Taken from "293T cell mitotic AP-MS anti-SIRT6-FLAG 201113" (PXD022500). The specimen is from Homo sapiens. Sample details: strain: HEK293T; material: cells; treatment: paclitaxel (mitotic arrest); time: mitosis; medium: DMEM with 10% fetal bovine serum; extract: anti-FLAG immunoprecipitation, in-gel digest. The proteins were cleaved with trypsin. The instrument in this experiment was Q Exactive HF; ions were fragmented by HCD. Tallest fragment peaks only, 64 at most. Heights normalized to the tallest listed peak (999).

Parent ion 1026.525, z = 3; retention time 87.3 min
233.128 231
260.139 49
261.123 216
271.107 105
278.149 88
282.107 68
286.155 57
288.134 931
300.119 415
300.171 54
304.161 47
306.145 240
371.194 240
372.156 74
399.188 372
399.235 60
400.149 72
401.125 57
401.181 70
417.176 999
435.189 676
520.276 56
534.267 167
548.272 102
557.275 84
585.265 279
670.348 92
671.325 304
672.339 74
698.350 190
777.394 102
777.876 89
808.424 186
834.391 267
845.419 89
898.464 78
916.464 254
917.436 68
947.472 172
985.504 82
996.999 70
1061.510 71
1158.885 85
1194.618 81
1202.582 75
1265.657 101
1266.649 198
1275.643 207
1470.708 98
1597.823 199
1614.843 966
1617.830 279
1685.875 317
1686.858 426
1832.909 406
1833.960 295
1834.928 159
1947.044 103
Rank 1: [Carbamidomethyl]-FTEIPSDVWLFAPLETLNLYHNC[Carbamidomethyl]IK
Posterior probability: 70%
Lower-ranked matches: none of these (30%)
Marked peaks: {"a2": 278.15, "int(PSD-H2O)": 282.11, "int(VW)": 286.16, "b2-H2O": 288.13, "int(PSD)": 300.12, "int(WL)": 300.17, "b2": 306.15, "int(PSDV)": 399.19, "int(DVW)": 401.18, "b3-H2O": 417.18, "b3": 435.19, "a4": 520.28, "y4": 534.27, "b4": 548.27, "int(PSDVW)": 585.27, "y5": 671.33, "int(PSDVWL)": 698.35, "y6": 834.39, "y7": 947.47, "y8": 1061.51, "y21²⁺": 1265.66, "y10": 1275.64, "y13-NH3": 1597.82, "y13": 1614.84, "y14": 1685.88, "y15": 1832.91}